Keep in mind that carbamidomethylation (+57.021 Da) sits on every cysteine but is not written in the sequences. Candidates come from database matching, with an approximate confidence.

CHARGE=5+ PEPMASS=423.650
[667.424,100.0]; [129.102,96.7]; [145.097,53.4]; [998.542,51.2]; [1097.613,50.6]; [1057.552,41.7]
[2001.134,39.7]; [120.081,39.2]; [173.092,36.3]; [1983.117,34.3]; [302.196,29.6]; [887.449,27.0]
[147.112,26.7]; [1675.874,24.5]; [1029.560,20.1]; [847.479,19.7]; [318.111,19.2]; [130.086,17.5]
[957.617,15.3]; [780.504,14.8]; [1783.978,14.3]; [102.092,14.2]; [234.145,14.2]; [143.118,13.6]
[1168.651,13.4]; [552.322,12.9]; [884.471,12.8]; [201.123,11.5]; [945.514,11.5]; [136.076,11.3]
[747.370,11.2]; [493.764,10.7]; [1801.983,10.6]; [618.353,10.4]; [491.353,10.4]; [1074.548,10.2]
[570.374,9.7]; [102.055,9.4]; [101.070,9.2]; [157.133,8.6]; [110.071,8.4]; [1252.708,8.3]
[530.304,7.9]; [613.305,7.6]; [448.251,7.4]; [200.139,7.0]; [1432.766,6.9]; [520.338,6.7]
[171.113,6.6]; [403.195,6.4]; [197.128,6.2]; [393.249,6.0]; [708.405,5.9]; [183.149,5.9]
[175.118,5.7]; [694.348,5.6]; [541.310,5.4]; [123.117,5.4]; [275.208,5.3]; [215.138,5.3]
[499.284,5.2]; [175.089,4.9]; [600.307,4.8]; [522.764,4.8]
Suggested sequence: LAKIQKPTLDKPSAETFVK
Probability correct: 0.90
Modified residues: none
Elemental formula: C97H164N24O28
Cleavages seen: 4 of 18
Protein: Very-long-chain 3-oxoacyl-CoA reductase (Hsd17b12, O70503)
Organism: Mus musculus
Order not shown by the fragments: A2-K6, P7-T16, F17-V18
Assigned peaks:
101.07	immonium Q
102.06	immonium E
120.08	immonium F
129.10	y1-H2O
130.09	y1-NH3
147.11	y1
157.13	a2
197.13	y3²⁺
393.25	y3
1432.77	y13
1783.98	y16-H2O
1983.12	y18-H2O
2001.13	y18

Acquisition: Sample: Mus musculus. The proteins underwent trypsin digestion. The mass spectrometer was Q Exactive.